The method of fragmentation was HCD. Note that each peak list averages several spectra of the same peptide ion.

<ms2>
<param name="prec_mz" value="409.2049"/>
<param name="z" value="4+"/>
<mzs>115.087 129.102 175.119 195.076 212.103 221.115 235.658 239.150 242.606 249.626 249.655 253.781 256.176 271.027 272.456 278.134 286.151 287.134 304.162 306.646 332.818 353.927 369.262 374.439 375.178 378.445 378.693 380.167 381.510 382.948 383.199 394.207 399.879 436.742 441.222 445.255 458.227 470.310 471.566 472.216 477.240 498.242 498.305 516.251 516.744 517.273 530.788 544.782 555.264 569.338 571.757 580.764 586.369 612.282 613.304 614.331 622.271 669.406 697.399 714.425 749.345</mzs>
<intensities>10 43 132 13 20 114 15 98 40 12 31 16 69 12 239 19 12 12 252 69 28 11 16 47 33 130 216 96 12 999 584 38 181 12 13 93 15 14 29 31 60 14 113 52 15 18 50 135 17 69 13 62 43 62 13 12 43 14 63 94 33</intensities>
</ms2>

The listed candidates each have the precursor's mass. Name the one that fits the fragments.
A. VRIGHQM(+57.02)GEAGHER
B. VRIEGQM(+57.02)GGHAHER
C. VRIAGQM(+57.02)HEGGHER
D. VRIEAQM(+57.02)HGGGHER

VRIEAQM(+57.02)HGGGHER, labeled D. Matched b and y ions: 9 for A, 8 for B, 10 for C and 18 for D.

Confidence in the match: 95%
Interpreted peaks: y1 175.119 | y3 2+ 221.115 | b2-NH3 239.150 | y4 2+ 249.626 | b4 2+ 249.655 | b2 256.176 | y5 2+ 278.134 | y2-H2O 286.151 | y2-NH3 287.134 | y2 304.162 | y6 2+ 306.646 | b3 369.262 | y7 2+ 375.178 | y3 441.222 | a4 470.310 | y4 498.242 | b4 498.305 | y5 555.264 | b5 569.338 | y6 612.282 | a6 669.406 | b6 697.399 | y7 749.345